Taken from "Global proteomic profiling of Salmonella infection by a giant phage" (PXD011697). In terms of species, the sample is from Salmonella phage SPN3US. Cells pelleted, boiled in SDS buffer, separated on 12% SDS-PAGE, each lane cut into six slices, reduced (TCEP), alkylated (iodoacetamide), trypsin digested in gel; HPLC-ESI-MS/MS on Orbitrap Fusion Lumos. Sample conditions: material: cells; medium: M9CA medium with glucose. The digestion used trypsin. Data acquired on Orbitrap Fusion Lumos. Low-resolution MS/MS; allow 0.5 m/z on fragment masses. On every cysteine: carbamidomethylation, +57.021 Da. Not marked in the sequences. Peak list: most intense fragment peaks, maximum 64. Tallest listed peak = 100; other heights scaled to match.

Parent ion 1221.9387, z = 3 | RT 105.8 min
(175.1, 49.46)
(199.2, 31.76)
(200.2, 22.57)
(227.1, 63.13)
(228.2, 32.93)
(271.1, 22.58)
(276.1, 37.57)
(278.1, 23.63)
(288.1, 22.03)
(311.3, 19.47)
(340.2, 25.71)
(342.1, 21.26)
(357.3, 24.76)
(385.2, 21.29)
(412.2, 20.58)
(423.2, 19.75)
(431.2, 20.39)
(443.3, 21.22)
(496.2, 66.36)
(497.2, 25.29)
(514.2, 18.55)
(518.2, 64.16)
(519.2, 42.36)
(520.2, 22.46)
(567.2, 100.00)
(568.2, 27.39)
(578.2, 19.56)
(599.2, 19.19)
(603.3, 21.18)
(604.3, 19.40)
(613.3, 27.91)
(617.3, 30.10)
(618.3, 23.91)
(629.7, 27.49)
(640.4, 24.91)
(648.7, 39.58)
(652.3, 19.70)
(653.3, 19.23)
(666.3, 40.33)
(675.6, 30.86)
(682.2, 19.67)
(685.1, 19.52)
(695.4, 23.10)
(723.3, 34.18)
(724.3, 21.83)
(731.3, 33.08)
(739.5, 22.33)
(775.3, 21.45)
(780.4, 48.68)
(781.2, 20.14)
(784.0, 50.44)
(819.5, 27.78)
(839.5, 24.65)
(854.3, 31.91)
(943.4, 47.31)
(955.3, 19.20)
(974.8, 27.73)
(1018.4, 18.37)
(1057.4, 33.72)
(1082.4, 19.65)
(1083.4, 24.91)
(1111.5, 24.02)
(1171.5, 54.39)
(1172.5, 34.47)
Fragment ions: 175.1 y1 +R, 276.1 y2 +T, 496.2 y4 +GY, 567.2 y5 +A, 666.3 y6 +V, 780.4 y7 +N, 943.4 y8 +Y, 1057.4 y9 +N, 1171.5 y10 +N, 288.1 b3 +SSL, 652.3 b6 +INH, 723.3 b7 +A, 854.3 b8 +M, 1111.5 b11 +SGL, 613.3 b12^2 +N, 648.7 b13^2 +A, 784.0 b16^2 +AQA, 819.5 b17^2 +A, 695.4 a7, 568.2 y5+i, 781.2 y7+i, 1172.5 y10+i
Likeliest peptide: SSLINHAMSGLNAAQAALNTVSNNINNYNVAGYTR
Confidence in the match: 0.99
PTMs: none
Molecular formula: C154H247N49O53S
Calculated mass: 3662.7860 Da
Matched intensity: 45%
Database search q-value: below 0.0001
Observed mass: 3662.794 Da